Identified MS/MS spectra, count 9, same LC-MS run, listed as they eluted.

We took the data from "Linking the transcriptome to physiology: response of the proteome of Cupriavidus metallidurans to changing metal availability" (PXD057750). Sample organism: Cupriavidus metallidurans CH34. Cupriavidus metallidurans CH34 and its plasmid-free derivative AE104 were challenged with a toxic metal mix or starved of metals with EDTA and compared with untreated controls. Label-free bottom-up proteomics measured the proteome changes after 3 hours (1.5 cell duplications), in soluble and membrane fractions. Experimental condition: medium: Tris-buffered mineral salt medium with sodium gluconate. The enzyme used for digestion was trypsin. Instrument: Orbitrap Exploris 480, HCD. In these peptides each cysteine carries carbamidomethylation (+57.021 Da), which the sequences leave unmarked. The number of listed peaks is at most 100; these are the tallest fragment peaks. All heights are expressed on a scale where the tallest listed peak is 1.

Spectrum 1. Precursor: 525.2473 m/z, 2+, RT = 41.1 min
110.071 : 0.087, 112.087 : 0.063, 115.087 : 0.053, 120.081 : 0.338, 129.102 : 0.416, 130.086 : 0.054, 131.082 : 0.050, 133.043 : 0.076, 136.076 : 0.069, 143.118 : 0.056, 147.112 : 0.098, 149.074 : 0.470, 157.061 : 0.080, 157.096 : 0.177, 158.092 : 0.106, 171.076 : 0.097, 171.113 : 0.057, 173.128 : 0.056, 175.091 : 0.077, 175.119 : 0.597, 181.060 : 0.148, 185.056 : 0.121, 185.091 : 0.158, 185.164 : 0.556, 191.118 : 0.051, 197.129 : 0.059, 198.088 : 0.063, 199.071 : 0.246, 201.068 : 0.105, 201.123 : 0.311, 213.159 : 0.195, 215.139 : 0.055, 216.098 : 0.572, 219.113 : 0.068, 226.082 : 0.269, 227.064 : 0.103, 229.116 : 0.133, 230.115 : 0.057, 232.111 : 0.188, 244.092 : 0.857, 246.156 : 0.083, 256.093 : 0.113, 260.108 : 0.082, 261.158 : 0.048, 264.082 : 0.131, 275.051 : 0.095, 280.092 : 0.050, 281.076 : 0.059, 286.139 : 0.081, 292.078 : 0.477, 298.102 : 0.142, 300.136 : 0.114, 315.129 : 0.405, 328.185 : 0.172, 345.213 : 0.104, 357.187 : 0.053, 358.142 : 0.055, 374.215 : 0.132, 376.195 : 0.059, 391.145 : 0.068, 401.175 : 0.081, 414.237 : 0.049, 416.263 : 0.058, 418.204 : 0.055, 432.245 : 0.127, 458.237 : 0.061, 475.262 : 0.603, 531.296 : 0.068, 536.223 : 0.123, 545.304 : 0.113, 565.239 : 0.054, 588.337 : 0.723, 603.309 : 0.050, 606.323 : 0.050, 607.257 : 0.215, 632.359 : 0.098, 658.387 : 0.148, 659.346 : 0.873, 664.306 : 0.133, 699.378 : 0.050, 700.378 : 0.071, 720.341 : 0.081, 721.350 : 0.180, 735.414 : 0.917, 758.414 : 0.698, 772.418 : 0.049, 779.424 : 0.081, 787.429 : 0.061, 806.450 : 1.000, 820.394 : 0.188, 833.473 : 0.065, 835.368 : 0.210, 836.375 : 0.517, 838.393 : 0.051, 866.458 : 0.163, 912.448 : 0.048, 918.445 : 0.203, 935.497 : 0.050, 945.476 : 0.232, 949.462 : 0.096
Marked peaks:
y1 175.119
y3 418.204
y6 659.346
y7 758.414
y8 918.445
b2 292.078
b3 391.145
y1-NH3 158.092
y3-NH3 401.175
a2 264.082
imm R-NH3 112.087
imm C(cam) 133.043
Match: MCVAGLNER 99%
Cleavages seen: 5 of 8
Protein match: Tyrosine aminotransferase, tyrosine-repressible, PLP-dependent (tyrB, Q1LDI7)
Probable second peptide in the scan: VLDLACGSGR, 2+, precursor 524.27. Ions: b2 213.159, b3 328.185, y4 376.195, y5 536.223, y6 607.257, y7 720.341, y8 835.368

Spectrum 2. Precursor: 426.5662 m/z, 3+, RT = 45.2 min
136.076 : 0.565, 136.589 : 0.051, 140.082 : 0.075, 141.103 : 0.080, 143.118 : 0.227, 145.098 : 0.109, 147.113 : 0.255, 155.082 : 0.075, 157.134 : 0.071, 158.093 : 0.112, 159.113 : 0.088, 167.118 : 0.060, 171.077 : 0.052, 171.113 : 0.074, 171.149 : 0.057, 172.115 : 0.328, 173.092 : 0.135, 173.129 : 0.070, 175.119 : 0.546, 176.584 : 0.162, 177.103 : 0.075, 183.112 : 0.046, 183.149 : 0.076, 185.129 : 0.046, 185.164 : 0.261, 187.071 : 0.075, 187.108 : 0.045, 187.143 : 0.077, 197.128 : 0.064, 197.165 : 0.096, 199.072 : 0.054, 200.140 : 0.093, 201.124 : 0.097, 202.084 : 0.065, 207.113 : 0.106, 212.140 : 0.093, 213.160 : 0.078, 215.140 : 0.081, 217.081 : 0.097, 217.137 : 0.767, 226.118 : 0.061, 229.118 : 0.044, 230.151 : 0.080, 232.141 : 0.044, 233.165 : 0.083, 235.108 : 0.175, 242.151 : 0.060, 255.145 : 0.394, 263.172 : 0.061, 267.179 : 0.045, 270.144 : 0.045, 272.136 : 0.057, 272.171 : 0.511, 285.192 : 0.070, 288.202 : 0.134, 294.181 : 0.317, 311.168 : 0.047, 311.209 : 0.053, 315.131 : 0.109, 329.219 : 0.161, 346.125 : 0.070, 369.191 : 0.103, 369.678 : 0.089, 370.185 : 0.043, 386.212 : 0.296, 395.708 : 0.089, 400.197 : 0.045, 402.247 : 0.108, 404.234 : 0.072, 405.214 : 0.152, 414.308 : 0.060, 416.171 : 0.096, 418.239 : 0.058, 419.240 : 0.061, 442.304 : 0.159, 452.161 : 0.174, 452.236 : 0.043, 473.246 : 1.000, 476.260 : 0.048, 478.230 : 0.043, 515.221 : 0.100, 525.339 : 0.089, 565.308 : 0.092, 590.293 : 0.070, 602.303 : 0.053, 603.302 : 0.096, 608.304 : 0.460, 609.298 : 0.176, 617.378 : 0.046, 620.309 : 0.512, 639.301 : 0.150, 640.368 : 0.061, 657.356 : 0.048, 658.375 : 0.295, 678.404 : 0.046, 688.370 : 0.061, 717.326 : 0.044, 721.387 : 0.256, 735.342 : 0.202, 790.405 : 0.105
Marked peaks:
y1 175.119
y2 272.171
y2²⁺ 136.589
y3 386.212
y4 473.246
y5 620.309
y6 735.342
b2 230.151
b3 329.219
b4 442.304
b6 658.375
y1-NH3 158.093
y2-NH3 255.145
y3-NH3 369.191
y5-H2O 602.303
y6-H2O 717.326
b2-H2O 212.140
b3-H2O 311.209
b5-H2O 525.339
b5-H2O²⁺ 263.172
b6-H2O 640.368
a4 414.308
Match: KTVLTDFSNPR 99%
Cleavages seen: 9 of 10
Protein match: DNA gyrase subunit A (gyrA, Q1LQH7)

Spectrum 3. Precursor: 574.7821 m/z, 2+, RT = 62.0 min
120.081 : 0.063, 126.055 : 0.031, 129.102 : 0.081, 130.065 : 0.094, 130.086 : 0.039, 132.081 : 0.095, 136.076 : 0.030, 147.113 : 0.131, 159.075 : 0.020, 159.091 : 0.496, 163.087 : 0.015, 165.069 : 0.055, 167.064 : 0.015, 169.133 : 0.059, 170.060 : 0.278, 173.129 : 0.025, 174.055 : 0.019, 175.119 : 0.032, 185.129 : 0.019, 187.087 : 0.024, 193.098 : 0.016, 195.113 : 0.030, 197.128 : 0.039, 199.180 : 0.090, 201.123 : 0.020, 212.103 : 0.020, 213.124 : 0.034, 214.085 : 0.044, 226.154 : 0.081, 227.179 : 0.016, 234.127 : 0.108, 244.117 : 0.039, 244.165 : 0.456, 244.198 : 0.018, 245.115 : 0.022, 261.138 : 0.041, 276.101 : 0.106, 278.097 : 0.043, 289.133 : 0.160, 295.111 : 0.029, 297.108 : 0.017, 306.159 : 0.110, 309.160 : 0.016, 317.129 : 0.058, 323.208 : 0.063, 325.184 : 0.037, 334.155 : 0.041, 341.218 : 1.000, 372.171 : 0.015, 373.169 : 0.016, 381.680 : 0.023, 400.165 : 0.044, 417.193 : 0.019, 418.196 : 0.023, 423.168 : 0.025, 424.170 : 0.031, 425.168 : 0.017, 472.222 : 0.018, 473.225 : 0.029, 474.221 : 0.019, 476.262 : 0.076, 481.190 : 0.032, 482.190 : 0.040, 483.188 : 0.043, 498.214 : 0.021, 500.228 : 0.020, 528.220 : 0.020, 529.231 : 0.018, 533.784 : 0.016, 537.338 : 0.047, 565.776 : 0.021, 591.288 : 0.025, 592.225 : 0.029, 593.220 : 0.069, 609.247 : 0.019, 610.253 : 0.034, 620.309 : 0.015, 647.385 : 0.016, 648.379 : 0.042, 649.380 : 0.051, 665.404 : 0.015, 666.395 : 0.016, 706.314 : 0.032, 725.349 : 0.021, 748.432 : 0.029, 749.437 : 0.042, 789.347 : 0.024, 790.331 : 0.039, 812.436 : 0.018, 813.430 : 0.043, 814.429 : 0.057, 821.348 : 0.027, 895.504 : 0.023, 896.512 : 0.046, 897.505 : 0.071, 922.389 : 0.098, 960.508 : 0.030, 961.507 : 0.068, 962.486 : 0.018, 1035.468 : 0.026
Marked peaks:
y1 175.119
y4 476.262
y5 591.288
y6 706.314
y7 821.348
y8 922.389
y9 1035.468
a2 199.180
prec-H2O²⁺ 565.776
imm F 120.081
Match: ILTDDDGPFR 90%
Cleavages seen: 7 of 9
Protein match: MobA-like NTP transferase domain-containing protein (Rmet_0358, Q1LRI2)
Probable second peptide in the scan: WFM[Oxidation]QPVPPK, 2+, precursor 573.29. Ions: y1 147.113, y2 244.165, b2 334.155, y3 341.218, b3 481.190, y5 537.338, b4 609.247, y7 812.436

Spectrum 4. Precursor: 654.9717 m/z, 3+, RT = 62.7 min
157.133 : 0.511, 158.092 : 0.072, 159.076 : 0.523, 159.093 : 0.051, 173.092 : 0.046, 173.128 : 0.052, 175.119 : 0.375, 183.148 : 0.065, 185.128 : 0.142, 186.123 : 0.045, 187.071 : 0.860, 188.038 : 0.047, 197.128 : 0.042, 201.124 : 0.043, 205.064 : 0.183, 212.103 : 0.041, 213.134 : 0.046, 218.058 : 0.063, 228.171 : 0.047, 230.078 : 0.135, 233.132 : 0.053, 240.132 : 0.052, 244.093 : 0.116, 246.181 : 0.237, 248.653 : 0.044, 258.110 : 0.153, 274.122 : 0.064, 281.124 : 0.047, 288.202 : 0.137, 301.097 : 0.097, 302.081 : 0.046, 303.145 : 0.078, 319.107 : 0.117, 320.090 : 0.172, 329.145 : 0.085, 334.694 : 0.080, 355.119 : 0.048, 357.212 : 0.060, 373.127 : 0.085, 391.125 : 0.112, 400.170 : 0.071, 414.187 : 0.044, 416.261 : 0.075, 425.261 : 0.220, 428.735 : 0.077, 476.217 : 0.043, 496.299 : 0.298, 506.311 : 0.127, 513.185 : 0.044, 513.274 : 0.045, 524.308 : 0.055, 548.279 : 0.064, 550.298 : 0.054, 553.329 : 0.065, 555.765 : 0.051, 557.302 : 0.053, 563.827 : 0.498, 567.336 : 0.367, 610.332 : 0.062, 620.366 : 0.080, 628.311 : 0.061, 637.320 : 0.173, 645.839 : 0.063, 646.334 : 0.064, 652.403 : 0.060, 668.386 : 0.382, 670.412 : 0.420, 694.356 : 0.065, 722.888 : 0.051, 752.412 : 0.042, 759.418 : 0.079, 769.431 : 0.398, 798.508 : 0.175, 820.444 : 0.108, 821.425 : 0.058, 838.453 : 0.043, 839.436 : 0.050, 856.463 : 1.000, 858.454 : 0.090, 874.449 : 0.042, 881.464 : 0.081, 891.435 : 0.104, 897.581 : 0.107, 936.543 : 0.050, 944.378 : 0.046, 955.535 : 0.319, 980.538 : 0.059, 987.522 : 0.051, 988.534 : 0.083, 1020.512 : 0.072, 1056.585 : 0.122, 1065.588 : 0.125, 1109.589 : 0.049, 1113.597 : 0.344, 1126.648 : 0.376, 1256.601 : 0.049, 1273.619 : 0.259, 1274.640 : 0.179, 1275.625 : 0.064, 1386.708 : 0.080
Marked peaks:
y1 175.119
y2 288.202
y3 425.261
y3²⁺ 213.134
y4 496.299
y4²⁺ 248.653
y5 567.336
y6 668.386
y6²⁺ 334.694
y7 769.431
y8 856.463
y8²⁺ 428.735
y9 955.535
y10 1056.585
y11 1113.597
y11²⁺ 557.302
y12 1273.619
y12²⁺ 637.320
y13 1386.708
b2 187.071
b3 258.110
y1-NH3 158.092
y7-NH3 752.412
y8-H2O 838.453
y8-NH3 839.436
y12-NH3 1256.601
y12-H2O²⁺ 628.311
b10-CH4SO 944.378
a2 159.076
int(TA) 173.092
int(TV-CO) 173.128
int(TV) 201.124
int(GM[Oxidation]) 205.064
int(CG) 218.058
int(ADG) 244.093
int(IC) 274.122
int(CGT-H2O) 301.097
int(CGT) 319.107
int(DGM[Oxidation]) 320.090
int(ADGM[Oxidation]) 391.125
Match: GEADGM[Oxidation]ICGTVSTTAAHLR 99%
Cleavages seen: 15 of 18
Protein match: Fused malic enzyme oxidoreductase phosphotransacetylase (maeB1, Q1LIV8)

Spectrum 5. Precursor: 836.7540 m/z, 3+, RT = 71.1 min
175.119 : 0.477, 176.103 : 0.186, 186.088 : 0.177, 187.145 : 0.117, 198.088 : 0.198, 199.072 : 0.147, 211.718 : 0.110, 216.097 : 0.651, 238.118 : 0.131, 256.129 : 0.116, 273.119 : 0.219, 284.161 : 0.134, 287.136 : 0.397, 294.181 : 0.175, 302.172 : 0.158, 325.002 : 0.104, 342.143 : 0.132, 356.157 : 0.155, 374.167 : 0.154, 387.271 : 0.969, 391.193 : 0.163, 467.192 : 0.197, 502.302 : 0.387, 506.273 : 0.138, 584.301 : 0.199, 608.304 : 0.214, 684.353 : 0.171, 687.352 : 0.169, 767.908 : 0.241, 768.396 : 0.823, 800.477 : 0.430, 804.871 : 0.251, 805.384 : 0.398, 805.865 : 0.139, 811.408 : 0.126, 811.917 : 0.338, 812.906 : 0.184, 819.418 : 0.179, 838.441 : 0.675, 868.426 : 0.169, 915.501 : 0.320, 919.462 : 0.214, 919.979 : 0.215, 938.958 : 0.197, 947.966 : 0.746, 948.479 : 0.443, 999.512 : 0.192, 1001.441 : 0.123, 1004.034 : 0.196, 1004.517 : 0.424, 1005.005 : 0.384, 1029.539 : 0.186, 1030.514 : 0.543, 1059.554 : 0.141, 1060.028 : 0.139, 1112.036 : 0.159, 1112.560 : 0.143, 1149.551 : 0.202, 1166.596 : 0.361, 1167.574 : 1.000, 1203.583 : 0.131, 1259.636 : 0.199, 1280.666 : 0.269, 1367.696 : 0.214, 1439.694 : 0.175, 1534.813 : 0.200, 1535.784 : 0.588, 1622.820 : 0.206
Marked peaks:
y1 175.119
y3 387.271
y9 1029.539
y10 1166.596
y14 1534.813
y14²⁺ 767.908
y15²⁺ 811.408
y19²⁺ 1004.034
b3 287.136
b4 374.167
b23²⁺ 1167.574
y9-H2O²⁺ 506.273
y10-NH3 1149.551
y18-NH3²⁺ 938.958
b4-H2O 356.157
int(SPA-H2O) 238.118
int(SPA) 256.129
int(GQS) 273.119
Match: TGQSQLGSQSPASLHDDGQLNLVR 90%
Cleavages seen: 9 of 23
Protein match: Integration host factor subunit beta (ihfB, Q1LQG7)

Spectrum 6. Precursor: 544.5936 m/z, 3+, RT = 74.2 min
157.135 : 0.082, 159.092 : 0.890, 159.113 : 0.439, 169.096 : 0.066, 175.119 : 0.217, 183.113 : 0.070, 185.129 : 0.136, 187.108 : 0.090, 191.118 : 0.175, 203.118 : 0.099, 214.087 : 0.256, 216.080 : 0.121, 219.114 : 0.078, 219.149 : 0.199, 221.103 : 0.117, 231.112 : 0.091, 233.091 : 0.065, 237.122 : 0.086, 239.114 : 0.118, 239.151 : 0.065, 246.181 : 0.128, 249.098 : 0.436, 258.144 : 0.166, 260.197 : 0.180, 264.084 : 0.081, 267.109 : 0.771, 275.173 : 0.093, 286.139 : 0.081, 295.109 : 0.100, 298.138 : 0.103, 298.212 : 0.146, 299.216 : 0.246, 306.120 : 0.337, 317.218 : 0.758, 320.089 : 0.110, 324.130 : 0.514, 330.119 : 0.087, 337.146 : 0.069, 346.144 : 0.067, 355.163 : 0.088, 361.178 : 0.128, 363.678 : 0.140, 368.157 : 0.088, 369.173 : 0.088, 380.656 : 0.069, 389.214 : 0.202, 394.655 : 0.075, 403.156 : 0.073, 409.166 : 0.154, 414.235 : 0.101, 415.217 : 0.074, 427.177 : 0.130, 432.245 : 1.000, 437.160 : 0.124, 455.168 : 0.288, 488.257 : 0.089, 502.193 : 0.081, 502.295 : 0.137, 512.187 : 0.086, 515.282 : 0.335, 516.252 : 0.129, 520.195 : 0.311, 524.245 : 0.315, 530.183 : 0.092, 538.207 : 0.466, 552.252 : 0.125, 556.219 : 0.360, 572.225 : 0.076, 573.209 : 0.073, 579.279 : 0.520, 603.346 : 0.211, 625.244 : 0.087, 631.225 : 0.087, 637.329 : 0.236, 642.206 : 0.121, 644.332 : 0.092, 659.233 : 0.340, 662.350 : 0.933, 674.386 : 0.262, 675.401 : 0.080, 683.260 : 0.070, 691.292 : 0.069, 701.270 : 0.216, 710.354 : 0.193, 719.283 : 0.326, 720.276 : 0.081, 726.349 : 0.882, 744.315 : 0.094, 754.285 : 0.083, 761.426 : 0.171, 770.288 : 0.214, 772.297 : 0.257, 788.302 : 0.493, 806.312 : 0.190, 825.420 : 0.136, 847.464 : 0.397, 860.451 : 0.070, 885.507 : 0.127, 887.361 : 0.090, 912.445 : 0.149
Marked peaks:
y2 275.173
y3 389.214
y4 502.295
y5 603.346
y6 674.386
y7 860.451
b4 530.183
b5 659.233
b5²⁺ 330.119
b6 772.297
y2-NH3 258.144
y11-NH3²⁺ 662.350
a2 264.084
a4 502.193
a6 744.315
imm W 159.092
Match: CMTHELWATLNQK 99%
Cleavages seen: 8 of 12
Protein match: Transcriptional regulator of iron sulfur clusterassembly (iscR, Q1LPL6)

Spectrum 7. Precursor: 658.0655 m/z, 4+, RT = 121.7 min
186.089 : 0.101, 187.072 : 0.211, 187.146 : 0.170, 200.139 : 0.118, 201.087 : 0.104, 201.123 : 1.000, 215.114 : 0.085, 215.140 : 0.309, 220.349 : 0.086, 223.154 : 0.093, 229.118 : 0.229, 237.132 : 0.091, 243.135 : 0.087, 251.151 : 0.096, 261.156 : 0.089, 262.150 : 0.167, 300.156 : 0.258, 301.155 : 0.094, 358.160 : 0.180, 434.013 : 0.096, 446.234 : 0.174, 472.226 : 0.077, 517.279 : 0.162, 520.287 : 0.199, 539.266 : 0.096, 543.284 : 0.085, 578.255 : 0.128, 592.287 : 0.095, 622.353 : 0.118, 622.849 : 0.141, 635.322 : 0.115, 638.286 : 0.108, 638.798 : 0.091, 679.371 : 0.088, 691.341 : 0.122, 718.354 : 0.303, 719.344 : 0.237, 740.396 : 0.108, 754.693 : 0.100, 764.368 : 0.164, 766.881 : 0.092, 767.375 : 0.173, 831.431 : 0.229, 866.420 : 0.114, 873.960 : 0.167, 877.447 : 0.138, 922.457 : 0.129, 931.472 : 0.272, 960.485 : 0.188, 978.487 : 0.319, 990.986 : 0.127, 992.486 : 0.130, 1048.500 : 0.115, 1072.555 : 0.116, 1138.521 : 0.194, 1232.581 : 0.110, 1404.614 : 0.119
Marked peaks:
y2 262.150
y5 635.322
y6 764.368
y7 877.447
y8 978.487
y9 1138.521
y10²⁺ 638.286
y11 1404.614
y15²⁺ 922.457
y16²⁺ 990.986
y8-H2O 960.485
Match: AGMGANFHLNIVEHCTLEMLESR 90%
Cleavages seen: 10 of 22
Protein match: 23S rRNA methyltransferase (rlmB, Q1LNE3)

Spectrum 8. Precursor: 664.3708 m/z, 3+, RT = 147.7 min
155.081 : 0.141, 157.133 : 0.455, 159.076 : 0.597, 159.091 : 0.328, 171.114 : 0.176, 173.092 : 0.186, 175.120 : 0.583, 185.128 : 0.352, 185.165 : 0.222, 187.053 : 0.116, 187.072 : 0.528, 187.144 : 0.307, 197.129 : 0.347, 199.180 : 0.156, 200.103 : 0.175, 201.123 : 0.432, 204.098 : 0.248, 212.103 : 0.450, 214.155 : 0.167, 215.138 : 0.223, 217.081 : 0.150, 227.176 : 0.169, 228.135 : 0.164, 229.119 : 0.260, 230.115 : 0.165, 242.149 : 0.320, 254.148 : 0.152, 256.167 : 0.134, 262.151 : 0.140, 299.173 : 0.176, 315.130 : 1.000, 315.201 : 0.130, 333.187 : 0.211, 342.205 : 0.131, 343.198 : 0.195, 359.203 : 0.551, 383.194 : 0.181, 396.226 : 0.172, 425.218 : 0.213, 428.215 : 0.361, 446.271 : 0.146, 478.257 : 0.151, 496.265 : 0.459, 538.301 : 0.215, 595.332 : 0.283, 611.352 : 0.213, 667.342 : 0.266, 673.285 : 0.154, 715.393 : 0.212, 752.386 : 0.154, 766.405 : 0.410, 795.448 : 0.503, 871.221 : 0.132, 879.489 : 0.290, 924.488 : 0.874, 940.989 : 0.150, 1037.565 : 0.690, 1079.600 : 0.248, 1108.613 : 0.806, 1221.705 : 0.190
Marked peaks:
y1 175.120
y2 262.151
y3 359.203
y4 496.265
y5 595.332
y7 795.448
y8 924.488
y9 1037.565
y10 1108.613
y11 1221.705
y11²⁺ 611.352
b2 187.072
b3 315.130
b4 428.215
y4-H2O 478.257
a2 159.076
int(TA-H2O) 155.081
int(AL-CO) 157.133
int(LG) 171.114
int(TA) 173.092
int(AL) 185.128
int(LL-CO) 199.180
int(AQ) 200.103
int(SL) 201.123
int(GTA-H2O) 212.103
int(QL-CO) 214.155
int(ES) 217.081
int(LL) 227.176
int(GTA) 230.115
int(QL) 242.149
int(ALA) 256.167
int(LGTA) 343.198
Match: DAQLLGTALALESLVHPSR 99%
Cleavages seen: 13 of 18
Protein match: Amidase (Rmet_1873, Q1LM74)

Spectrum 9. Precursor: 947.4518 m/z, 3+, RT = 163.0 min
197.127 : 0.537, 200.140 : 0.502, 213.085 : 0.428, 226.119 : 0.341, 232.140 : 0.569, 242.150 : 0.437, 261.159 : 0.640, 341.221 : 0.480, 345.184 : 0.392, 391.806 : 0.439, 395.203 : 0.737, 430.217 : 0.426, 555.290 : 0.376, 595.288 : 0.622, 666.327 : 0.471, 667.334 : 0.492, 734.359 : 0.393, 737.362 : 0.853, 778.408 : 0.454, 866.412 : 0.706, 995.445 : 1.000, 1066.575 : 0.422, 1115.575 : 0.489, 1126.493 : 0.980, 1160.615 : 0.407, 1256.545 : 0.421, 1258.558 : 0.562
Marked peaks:
y2 232.140
y3 395.203
y5 595.288
y6 666.327
y7 737.362
y8 866.412
y9 995.445
y10 1126.493
b2 261.159
int(QL) 242.150
int(LGAV) 341.221
Match: LFEASAQLGAVLAGADAEMEEAAAEYGR 90%
Cleavages seen: 9 of 27
Protein match: Octaprenyl diphosphate synthase (ispB, Q1LIP7)